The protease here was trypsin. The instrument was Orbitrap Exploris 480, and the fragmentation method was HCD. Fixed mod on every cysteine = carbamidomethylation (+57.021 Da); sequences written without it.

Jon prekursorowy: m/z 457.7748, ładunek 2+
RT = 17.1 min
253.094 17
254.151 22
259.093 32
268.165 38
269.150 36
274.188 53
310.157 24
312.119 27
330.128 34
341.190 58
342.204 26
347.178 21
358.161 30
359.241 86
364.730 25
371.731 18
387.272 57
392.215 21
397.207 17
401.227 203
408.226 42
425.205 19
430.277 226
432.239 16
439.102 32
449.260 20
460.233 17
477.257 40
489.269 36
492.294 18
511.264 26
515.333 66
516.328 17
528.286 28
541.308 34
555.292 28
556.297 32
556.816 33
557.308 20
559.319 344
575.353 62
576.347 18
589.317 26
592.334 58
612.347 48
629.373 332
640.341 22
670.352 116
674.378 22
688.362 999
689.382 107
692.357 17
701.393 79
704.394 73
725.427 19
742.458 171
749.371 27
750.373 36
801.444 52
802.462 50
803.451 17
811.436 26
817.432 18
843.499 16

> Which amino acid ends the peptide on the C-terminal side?
Arginine [R].

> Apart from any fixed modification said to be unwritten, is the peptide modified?
No, there is none to report.

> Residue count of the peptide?
The peptide is 8 residues long.

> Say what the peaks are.
274.188: y2 +VR
387.272: y3 +L
515.333: y4 +Q
629.373: y5 +N
742.458: y6 +I
371.731: y6^2+
843.499: y7 +T
528.286: b5
612.347: y5-17
725.427: y6-17
268.165: b3-18
449.260: precursor-17^2+

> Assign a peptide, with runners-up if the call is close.
ATINQLVR (0.99)
Apparently also in the isolation window: NKPHVNIGTIGHVDHGK (4+), giving b4 477.257, y5 555.292, y7 749.371, b7 803.451